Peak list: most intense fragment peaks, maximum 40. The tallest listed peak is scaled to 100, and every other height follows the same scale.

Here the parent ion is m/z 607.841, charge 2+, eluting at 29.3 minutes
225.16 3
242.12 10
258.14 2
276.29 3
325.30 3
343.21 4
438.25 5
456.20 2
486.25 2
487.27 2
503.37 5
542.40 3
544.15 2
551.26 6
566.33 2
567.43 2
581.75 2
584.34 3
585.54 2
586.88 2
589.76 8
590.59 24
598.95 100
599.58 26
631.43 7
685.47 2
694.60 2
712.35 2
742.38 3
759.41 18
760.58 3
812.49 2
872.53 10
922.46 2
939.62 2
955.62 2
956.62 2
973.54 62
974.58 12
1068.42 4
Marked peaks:
b2-NH3	225.16
b2	242.12
y2	276.29
b3-H2O	325.30
b3	343.21
b4-H2O	438.25
b4	456.20
y4	503.37
y9^2	551.26
b5-H2O	566.33
b5	584.34
parent-H2O^2	598.95
y5	631.43
b6-H2O	694.60
b6	712.35
y6-NH3	742.38
y6	759.41
y6+i	760.58
y7	872.53
b8-NH3	922.46
b8	939.62
y8-H2O	955.62
y8	973.54
y8+i	974.58
b9	1068.42
Match: IQTIQQNIEK
Confidence: secure, 99%
Formula: C52H91N15O18 | Intensity explained: 77% | Backbone bonds with an ion: 8 of 9

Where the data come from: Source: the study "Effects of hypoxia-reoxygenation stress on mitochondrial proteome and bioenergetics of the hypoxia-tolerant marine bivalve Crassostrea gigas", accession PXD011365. Sample source (organism): Magallana gigas. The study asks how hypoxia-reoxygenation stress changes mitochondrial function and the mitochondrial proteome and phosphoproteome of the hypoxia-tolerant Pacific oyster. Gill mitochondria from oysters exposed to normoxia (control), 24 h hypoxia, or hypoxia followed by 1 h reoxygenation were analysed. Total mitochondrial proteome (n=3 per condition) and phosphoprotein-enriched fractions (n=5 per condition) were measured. Recorded for this sample: material: gill mitochondria. Peptides were produced with trypsin as the protease. Fragmentation used: CID. Fragment m/z values are accurate only to about 0.5.